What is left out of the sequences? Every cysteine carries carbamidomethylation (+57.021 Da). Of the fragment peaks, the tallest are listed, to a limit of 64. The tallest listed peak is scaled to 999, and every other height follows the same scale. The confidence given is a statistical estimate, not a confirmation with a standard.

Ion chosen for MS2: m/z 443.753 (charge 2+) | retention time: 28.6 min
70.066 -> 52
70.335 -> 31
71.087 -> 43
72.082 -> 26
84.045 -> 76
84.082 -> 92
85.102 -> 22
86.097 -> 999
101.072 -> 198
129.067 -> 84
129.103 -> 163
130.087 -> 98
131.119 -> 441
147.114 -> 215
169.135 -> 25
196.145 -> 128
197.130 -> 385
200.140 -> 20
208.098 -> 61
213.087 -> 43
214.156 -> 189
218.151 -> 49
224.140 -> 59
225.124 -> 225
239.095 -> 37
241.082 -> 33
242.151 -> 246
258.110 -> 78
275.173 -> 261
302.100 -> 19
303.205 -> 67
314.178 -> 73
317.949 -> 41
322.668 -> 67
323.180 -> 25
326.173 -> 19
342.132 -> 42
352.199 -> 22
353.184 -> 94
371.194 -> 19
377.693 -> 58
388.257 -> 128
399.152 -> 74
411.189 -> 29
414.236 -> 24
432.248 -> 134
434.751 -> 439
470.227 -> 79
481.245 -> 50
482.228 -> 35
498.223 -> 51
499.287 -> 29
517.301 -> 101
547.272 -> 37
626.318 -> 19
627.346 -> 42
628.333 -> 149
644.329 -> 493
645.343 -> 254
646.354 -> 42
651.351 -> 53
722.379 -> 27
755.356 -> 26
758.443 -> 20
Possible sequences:
1. QIQEIGAK (confidence 0.99)
PTMs: none | Matched intensity: 60% | Bond coverage: 7 of 7 | Order not fixed by the main ion series: none
Annotation:
- immonium E-H2O, 84.045
- immonium K-NH3, 84.082
- immonium L/I, 86.097
- a1, 101.072
- int(GA), 129.067
- y1-H2O, 129.103
- y1-NH3, 130.087
- y1, 147.114
- y2-H2O, 200.140
- a2, 214.156
- y2, 218.151
- b2-H2O, 224.140
- b2-NH3, 225.124
- b2, 242.151
- int(QE), 258.110
- y3, 275.173
- y6-H2O++, 314.178
- y6++, 323.180
- b3-H2O, 352.199
- b3-NH3, 353.184
- int(IQE), 371.194
- y4, 388.257
- precursor-H2O++, 434.751
- b4-H2O, 481.245
- b4-NH3, 482.228
- y5-H2O, 499.287
- y5, 517.301
- y6-H2O, 627.346
- y6-NH3, 628.333
- b6-H2O, 651.351
- y7, 758.443
Another precursor seems to contribute: LQPDEGVK, charge 2, m/z 443.24; its peaks: y3 303.205, y4 432.248, y5 547.272, y6 644.329

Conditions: Digestion of the proteins employed trypsin. The instrument was Q Exactive.